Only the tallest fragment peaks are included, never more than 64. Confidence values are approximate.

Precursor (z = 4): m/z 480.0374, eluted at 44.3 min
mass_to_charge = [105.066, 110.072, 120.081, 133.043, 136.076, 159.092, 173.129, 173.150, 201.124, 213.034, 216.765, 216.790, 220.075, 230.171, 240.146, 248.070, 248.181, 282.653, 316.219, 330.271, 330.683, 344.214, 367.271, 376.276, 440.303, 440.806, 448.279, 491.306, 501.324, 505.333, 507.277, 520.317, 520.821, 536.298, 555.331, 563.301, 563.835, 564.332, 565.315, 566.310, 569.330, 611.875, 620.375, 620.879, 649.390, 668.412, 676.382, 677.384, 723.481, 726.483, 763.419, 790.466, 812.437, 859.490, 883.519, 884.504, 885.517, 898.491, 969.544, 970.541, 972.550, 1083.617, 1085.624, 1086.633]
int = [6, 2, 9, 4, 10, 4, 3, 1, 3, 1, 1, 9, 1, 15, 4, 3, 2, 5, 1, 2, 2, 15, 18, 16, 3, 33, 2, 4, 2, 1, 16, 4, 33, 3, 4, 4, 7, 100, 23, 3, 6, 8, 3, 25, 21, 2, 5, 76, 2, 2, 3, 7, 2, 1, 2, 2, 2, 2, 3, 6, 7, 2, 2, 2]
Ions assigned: 564.33: y5++ | 677.38: b4+ | 520.82: y4++ | 440.81: y3++ | 620.88: y6++ | 649.39: a4+ | 367.27: y2++ | 507.28: b2+ | 376.28: y1+ | 230.17: whole tag | 344.21: b1+ | 136.08: imm(Y) | 120.08: imm(F) | 611.88: y6-H2O++ | 790.47: b5+ | 133.04: imm(C(cam)) | 555.33: y5-H2O++ | 201.12: int LS | 248.07: int SC[Carbamidomethyl] | 173.13: int LS-CO | 536.30: a3+ | 668.41: y7-H2O++ | 316.22: a1+ | 505.33: int FK[TMT6plex] | 220.08: int SC[Carbamidomethyl]-CO | 859.49: b6-H2O+
Candidate peptides:
* [TMT6plex]-NYGLLSC[Carbamidomethyl]FK[TMT6plex]K[TMT6plex]: 99%
PTMs: a TMT 6/10/11-plex tag on the N-terminus, carbamidomethylation on C7, a TMT 6/10/11-plex tag on K9 and a TMT 6/10/11-plex tag on K10
Elemental formula: C80[13C]12H148N17[15N]3O21S
Theoretical neutral mass: 1916.1162 Da
Error: +2.2 ppm
Intensity explained: 76%
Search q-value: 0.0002
Organism: Rattus norvegicus
Observed mass: 1916.120 Da
Order not shown by the fragments: G3-L4

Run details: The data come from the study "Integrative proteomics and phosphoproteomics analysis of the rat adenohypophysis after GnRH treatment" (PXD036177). Taxon: Rattus norvegicus. Sample conditions: material: adenohypophysis; multiplexed conditions: negative control and GnRH (gonadorelin) treated. Digestion protease: trypsin. Acquisition: HCD on Q Exactive HF.